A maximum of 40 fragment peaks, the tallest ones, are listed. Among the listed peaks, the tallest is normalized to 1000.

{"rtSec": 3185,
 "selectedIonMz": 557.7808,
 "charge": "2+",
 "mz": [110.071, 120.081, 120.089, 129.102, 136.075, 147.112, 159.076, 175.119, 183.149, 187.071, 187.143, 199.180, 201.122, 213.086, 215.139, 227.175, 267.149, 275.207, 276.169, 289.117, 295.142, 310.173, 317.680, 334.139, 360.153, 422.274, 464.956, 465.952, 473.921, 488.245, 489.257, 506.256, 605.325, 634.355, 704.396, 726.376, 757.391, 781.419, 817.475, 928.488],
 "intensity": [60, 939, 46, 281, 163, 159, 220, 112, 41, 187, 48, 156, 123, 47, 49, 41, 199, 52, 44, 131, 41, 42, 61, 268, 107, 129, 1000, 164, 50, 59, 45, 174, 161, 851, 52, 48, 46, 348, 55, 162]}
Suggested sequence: DAFFPDFKK
Confidence in the match: 99%
Next best: none
Modifications: none; Calculated monoisotopic mass: 1113.5495 Da; Error: -2.2 ppm; Matched intensity: 60%; Species: Homo sapiens; Neutral mass: 1113.547 Da; Order taken from the database: D1-A2, P5-D6
Peak annotations:
120.081: Imm-F
129.102: y1-H2O
147.112: y1
159.076: a2
187.071: b2
213.086: int(PD)
267.149: int(FF-CO)
275.207: y2
276.169: int(FK)
295.142: int(FF)
317.680: y5²⁺
334.139: b3
360.153: int(FPD)
422.274: y3
488.245: int(PDFK)
634.355: y5
781.419: y6
928.488: y7

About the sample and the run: The sample originates from Homo sapiens. Ions fragmented via HCD.